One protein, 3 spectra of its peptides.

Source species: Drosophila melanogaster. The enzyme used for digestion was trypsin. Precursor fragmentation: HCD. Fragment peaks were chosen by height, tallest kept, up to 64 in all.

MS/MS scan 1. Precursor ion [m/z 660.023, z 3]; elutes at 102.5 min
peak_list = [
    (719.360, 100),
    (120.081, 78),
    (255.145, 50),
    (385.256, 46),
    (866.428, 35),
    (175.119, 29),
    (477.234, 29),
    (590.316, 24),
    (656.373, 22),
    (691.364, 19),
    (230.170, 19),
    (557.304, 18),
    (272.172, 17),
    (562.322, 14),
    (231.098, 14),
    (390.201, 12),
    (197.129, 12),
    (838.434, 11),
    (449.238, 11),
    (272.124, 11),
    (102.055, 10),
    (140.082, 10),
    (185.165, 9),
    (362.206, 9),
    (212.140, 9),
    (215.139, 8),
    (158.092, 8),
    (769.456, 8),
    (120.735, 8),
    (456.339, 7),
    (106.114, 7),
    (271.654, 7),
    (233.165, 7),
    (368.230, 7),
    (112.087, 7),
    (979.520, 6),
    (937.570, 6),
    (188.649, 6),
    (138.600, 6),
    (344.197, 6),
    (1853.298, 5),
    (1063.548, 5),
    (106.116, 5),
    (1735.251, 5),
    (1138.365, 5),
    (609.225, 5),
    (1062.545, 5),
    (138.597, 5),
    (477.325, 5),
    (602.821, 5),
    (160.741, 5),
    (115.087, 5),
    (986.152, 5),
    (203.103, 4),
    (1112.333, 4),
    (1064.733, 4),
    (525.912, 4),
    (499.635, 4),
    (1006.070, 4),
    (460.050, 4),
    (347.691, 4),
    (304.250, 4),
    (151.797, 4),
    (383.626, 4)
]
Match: [TMT6plex]-C[Carbamidomethyl]SLEFLTELVGDLPR [almost certain, 99%]
Peak identities: 102.055 immonium E; 112.087 immonium R-NH3; 120.081 immonium F; 158.092 y1-NH3; 175.119 y1; 197.129 int LT-H2O; 203.103 int TE-CO; 215.139 int LT; 230.170 cleaved tag; 231.098 int TE; 255.145 y2-NH3; 272.124 int VGD; 272.172 y2; 362.206 a1; 368.230 y3-NH3; 385.256 y3; 390.201 b1; 449.238 a2; 477.234 b2; 557.304 y5; 562.322 a3; 590.316 b3; 656.373 y6; 691.364 a4; 719.360 b4; 769.456 y7; 838.434 a5; 866.428 b5; 979.520 b6; 1062.545 b7-H2O; 1063.548 b7-H2O 13C

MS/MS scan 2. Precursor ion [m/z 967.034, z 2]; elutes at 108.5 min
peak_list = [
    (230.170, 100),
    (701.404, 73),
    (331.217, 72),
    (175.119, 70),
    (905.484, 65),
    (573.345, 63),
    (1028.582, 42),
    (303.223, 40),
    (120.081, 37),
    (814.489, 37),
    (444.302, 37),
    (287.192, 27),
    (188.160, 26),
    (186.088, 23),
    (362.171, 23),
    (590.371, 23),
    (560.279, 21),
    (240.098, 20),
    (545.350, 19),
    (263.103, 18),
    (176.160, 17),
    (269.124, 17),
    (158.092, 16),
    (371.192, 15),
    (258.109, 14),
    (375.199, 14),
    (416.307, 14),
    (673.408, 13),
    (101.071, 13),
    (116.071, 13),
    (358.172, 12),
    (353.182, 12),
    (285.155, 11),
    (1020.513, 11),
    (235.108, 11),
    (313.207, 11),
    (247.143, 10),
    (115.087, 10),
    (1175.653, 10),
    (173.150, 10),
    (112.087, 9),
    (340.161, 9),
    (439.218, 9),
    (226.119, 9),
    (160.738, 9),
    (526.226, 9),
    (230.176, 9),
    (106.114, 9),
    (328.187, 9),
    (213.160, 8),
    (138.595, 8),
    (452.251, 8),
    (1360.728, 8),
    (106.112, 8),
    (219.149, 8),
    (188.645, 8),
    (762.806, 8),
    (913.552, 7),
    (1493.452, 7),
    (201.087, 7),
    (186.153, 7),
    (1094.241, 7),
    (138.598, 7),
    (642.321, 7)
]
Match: [TMT6plex]-TLEQLVDFVVGQAER [almost certain, 99%]
Peak identities: 101.071 immonium Q; 112.087 immonium R-NH3; 120.081 immonium F; 158.092 y1-NH3; 175.119 y1; 186.088 int GQ; 201.087 int AE; 213.160 int LV; 219.149 int FV-CO; 230.170 cleaved tag; 235.108 int DF-CO; 240.098 int EQ-H2O; 247.143 int FV; 258.109 int EQ; 263.103 int DF; 285.155 int VGQ; 303.223 a1; 328.187 int LVD; 331.217 b1; 353.182 int LEQ-H2O; 358.172 y3-NH3; 362.171 int VDF; 371.192 int LEQ; 375.199 y3; 416.307 a2; 444.302 b2; 545.350 a3; 560.279 y5; 573.345 b3; 642.321 y6-NH3; 673.408 a4; 701.404 b4; 814.489 b5; 905.484 y8; 913.552 b6; 1020.513 y9; 1028.582 b7; 1175.653 b8; 1360.728 y12

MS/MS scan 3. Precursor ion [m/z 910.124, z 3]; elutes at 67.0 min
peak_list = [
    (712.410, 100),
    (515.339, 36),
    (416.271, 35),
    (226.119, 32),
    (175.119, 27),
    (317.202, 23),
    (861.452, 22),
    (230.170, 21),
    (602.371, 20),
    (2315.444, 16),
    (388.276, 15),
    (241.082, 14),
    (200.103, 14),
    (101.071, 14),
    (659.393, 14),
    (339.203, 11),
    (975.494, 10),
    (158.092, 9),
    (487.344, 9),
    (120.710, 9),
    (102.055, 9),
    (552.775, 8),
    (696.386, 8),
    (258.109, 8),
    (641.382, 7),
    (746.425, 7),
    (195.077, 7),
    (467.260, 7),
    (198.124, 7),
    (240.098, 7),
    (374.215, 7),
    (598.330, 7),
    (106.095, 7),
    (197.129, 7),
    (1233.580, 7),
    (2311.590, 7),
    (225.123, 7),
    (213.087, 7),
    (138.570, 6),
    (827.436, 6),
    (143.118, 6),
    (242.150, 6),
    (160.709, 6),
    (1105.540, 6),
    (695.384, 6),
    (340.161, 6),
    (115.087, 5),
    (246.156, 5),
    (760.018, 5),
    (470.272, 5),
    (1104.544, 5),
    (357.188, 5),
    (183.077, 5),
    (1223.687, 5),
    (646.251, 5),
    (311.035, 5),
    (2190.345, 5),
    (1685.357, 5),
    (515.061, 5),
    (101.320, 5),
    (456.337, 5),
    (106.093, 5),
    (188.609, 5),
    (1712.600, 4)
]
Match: [TMT6plex]-SVVSGSDNEEVAQEQIDPQIQAR [almost certain, 99%]
Peak identities: 101.071 immonium Q; 102.055 immonium E; 158.092 y1-NH3; 175.119 y1; 198.124 int PQ-CO; 200.103 int AQ; 213.087 int DP; 226.119 int PQ; 230.170 cleaved tag; 240.098 int QE-H2O; 242.150 int QI; 246.156 y2; 258.109 int QE; 317.202 b1; 339.203 int PQI; 357.188 y3-NH3; 374.215 y3; 388.276 a2; 416.271 b2; 467.260 int PQIQ; 470.272 y4-NH3; 487.344 a3; 515.339 b3; 598.330 y5-NH3; 602.371 b4; 641.382 b5-H2O; 659.393 b5; 695.384 y6-NH3; 712.410 y6; 746.425 b6; 827.436 y7; 861.452 b7; 975.494 b8; 1104.544 b9; 1105.540 b9 13C; 1233.580 b10

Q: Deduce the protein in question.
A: Origin recognition complex subunit 3 (Orc3, Q9Y1B4).

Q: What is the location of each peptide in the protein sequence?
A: TLEQLVDFVVGQAER (75-89), CSLEFLTELVGDLPR (405-419), SVVSGSDNEEVAQEQIDPQIQAR (670-692).

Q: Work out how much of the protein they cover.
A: They cover 53 of 721 residues (7%).